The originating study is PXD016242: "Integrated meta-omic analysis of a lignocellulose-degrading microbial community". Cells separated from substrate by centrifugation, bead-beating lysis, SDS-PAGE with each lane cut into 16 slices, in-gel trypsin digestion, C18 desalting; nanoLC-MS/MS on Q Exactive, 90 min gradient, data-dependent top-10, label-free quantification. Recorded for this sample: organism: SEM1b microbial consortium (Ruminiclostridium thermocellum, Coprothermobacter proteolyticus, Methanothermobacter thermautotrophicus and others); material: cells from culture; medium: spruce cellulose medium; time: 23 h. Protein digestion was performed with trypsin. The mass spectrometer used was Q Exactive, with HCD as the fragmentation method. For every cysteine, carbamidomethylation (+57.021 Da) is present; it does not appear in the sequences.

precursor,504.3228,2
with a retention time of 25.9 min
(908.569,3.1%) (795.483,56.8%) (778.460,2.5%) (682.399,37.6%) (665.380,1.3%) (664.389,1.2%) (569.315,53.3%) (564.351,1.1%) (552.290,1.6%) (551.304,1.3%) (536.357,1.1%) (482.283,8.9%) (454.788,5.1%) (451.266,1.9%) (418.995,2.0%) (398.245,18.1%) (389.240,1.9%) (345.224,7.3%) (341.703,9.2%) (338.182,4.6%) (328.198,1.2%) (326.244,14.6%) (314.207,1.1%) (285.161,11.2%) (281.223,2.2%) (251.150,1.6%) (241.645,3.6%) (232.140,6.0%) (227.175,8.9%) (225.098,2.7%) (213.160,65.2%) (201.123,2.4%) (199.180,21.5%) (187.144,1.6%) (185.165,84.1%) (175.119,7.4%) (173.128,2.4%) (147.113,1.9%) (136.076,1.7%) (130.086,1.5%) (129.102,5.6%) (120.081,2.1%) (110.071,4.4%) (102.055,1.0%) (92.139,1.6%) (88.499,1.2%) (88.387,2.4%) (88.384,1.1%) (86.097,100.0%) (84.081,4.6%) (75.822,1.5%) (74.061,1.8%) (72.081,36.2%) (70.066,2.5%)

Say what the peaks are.
86.097 immonium L/I
185.165 a2
213.160 b2
795.483 y7
569.315 y5
682.399 y6
72.081 immonium V
199.180 internal IL-CO
398.245 y7^2+
326.244 b3
285.161 y5^2+
341.703 y6^2+
482.283 y4
227.175 internal IL
175.119 y1
345.224 y3
232.140 y2
454.788 y8^2+
338.182 internal ISH
110.071 immonium H
241.645 y4^2+
908.569 y8
225.098 internal SH
778.460 y7-NH3
173.128 internal IS-CO
201.123 internal IS
389.240 y7-H2O^2+
451.266 internal LISH
552.290 y5-NH3
251.150 internal HL
551.304 y5-H2O
664.389 y6-H2O
328.198 y3-NH3
314.207 internal LIS

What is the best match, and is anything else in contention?
VILISHLGR [probable]

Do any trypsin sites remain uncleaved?
Zero.

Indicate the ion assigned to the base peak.
The ion observed at m/z 86.097 is immonium L/I. It represents the immonium ion of leucine or isoleucine.

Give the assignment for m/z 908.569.
The signal at m/z 908.569 is annotated y8: the last 8 residues (ILISHLGR), charge 1+.

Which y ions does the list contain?
y1, y2, y3, y4, y5, y6, y7 and y8.